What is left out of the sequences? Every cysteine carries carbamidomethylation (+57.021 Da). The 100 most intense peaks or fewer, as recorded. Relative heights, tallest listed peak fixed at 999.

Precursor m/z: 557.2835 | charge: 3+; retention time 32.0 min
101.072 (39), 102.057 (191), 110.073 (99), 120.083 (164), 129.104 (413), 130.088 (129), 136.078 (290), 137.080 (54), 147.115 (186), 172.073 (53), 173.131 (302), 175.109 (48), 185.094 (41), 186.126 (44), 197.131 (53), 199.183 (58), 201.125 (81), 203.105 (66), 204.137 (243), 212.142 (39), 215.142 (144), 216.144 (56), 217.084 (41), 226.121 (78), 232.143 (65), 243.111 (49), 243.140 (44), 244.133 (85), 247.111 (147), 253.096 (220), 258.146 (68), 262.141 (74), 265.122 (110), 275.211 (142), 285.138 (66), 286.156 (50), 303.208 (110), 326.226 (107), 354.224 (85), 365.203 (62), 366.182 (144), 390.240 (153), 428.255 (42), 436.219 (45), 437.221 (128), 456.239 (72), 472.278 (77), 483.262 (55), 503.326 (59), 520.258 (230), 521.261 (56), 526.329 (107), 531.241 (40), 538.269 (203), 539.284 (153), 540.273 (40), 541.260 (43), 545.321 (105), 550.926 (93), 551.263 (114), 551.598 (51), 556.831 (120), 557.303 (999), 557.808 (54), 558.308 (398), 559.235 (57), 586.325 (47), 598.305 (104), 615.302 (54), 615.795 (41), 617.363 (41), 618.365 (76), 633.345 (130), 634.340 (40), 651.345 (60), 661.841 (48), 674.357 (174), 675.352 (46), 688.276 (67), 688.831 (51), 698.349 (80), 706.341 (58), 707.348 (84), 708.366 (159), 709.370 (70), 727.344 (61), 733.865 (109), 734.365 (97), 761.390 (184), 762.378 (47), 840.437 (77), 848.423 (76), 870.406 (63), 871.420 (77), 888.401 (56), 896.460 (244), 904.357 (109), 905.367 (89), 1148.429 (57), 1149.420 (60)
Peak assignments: 101.07 = Imm-Q | 102.06 = Imm-E | 110.07 = Imm-H | 129.10 = y1-H2O+ | 130.09 = y1-NH3+ | 147.12 = y1+ | 186.13 = y2-H2O+ | 204.14 = y2+ | 253.10 = b2+ | 303.21 = y3+ | 366.18 = b3+ | 437.22 = b4+ | 520.26 = b5-H2O+ | 521.26 = b5-H2O+ isotope | 538.27 = b5+ | 633.35 = b6-H2O+ | 674.36 = y6+ | 733.87 = b14++ | 734.37 = b14++ isotope | 761.39 = y7+ | 848.42 = y8+
Top hit: DHLATIGNSSENQVGK (99%)
Modified residues: none | Elemental formula: C68H112N22O27 | Matched intensity: 29% | Source protein: AI-2E family transporter (RAK27_07510, A0AAW9JPD7) | Residues: 360-375 | Organism: Carnobacterium maltaromaticum | Observed mass: 1668.829 Da | Order taken from the database: D1-H2, I6-N8, E11-Q13

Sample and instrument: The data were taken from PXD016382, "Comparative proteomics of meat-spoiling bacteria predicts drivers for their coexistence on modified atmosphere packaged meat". The sample: material: bacterial cells; medium: meat simulation medium; time: exponential growth phase. Protease: trypsin. MS/MS on Q Exactive HF-X, fragmentation by HCD.